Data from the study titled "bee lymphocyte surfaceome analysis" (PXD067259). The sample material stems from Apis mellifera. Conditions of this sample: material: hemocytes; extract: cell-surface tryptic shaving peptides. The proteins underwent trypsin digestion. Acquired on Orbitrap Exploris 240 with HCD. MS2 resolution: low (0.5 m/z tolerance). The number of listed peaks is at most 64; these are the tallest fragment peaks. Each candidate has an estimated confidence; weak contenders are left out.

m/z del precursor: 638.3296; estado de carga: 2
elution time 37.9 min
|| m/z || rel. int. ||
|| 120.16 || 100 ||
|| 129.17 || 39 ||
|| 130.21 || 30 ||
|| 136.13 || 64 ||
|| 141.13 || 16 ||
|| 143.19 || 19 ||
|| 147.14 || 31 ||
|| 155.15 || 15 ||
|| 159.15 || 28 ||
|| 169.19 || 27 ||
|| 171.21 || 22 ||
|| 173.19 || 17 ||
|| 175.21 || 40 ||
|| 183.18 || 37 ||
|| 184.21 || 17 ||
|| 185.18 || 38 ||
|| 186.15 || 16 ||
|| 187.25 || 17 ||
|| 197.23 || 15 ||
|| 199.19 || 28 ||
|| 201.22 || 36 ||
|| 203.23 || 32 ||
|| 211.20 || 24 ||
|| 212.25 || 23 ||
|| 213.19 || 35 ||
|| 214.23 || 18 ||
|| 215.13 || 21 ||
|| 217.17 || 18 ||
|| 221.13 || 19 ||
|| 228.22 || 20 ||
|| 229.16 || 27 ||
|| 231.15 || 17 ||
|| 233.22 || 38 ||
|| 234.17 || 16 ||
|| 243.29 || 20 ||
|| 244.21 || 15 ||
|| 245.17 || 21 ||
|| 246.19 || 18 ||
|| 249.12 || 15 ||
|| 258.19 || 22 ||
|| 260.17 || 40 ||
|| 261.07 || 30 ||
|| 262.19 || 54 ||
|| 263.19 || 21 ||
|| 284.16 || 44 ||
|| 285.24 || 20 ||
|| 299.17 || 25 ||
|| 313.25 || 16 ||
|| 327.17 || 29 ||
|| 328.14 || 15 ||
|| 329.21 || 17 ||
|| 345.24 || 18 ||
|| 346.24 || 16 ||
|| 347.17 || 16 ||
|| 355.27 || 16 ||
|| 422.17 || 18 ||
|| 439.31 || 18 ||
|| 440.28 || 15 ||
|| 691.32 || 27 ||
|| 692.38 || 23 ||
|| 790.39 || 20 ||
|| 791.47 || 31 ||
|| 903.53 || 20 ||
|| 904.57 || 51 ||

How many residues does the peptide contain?
The peptide has 12 residues.

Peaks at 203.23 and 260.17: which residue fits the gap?
The residue mass of glycine (G) is 57.02, which matches the gap of 56.94.

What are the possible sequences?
{"MAGILVAGWDSR": "99%"}

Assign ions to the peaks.
175.21 y(1), 262.19 y(2), 691.32 y(6), 790.39 y(7), 903.53 y(8), 203.23 b(2), 260.17 b(3), 245.17 y(2)-NH3, 185.18 b(2)-H2O, 355.27 b(4)-H2O, 345.24 a(4), 159.15 imm. W

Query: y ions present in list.
y1, y2, y6, y7 and y8.

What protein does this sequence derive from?
proteasome endopeptidase complex (LOC409831, A0A7M7MRT2), residues 127 to 138.